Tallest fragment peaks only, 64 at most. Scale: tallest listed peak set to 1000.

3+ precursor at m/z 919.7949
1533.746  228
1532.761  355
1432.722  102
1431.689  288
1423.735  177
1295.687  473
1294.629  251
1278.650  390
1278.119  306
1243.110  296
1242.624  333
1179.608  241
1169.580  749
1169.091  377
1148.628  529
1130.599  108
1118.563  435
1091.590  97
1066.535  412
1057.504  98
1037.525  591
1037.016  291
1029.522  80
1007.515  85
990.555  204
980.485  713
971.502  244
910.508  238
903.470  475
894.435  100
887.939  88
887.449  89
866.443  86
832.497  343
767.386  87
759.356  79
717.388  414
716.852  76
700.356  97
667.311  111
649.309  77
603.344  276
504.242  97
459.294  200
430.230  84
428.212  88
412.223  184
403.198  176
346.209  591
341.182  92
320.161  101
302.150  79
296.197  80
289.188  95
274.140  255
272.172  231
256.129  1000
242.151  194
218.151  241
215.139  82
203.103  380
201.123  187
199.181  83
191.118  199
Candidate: TTAFTYLGEQITHDIYWNGSIGAAK
Certainty: 99%
Molecular formula: C126H185N31O39
Precursor mass error: +6.6 ppm
Matched intensity: 62%
Bonds covered: 19 of 24
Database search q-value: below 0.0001
Source protein: Enoyl-[acyl-carrier-protein] reductase [NADH] (fabV, A0ABD6PTP2)
Residues: 220-244
Measured neutral mass: 2756.363 Da
Stretches of unproven order: G8-E9, Q10-I11, G19-S20, A24-K25
Fragment annotation:
1533.746  228 <unknown>
1532.761  355 <y14>
1432.722  102 <unknown>
1431.689  288 <y13>
1423.735  177 <unknown>
1295.687  473 <unknown>
1294.629  251 <y12>
1278.650  390 <unknown>
1278.119  306 <y23++>
1243.110  296 <unknown>
1242.624  333 <y22++>
1179.608  241 <y11>
1169.580  749 <unknown>
1169.091  377 <y21++>
1148.628  529 <unknown>
1130.599  108 <unknown>
1118.563  435 <y20++>
1091.590  97 <unknown>
1066.535  412 <y10>
1057.504  98 <unknown>
1037.525  591 <y19++ iso1>
1037.016  291 <y19++>
1029.522  80 <unknown>
1007.515  85 <unknown>
990.555  204 <unknown>
980.485  713 <y18++>
971.502  244 <unknown>
910.508  238 <unknown>
903.470  475 <y9>
894.435  100 <unknown>
887.939  88 <unknown>
887.449  89 <y16++>
866.443  86 <unknown>
832.497  343 <unknown>
767.386  87 <unknown>
759.356  79 <unknown>
717.388  414 <y8>
716.852  76 <unknown>
700.356  97 <y8-NH3>
667.311  111 <b6-H2O>
649.309  77 <unknown>
603.344  276 <y7>
504.242  97 <b5-H2O>
459.294  200 <y5>
430.230  84 <unknown>
428.212  88 <internal LGEQ>
412.223  184 <unknown>
403.198  176 <b4-H2O>
346.209  591 <y4>
341.182  92 <unknown>
320.161  101 <internal TAF>
302.150  79 <internal TAF-H2O>
296.197  80 <unknown>
289.188  95 <y3>
274.140  255 <b3>
272.172  231 <unknown>
256.129  1000 <b3-H2O>
242.151  194 <internal QI>
218.151  241 <y2>
215.139  82 <internal IT>
203.103  380 <b2>
201.123  187 <y2-NH3>
199.181  83 <unknown>
191.118  199 <unknown>

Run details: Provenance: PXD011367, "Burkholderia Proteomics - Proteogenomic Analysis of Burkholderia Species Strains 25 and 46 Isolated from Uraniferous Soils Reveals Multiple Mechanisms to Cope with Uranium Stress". The sample was taken from Burkholderia sp. H5.7(2011). Recorded for this sample: strain: SRS-46; genome: SAMN08567954; material: cells; treatment: untreated (no uranium); dose: 0 µM uranium; time: 1 day; medium: 4 M medium with 0.04% yeast extract. The enzyme used for digestion was trypsin. The mass spectrometer used for acquisition was Q Exactive.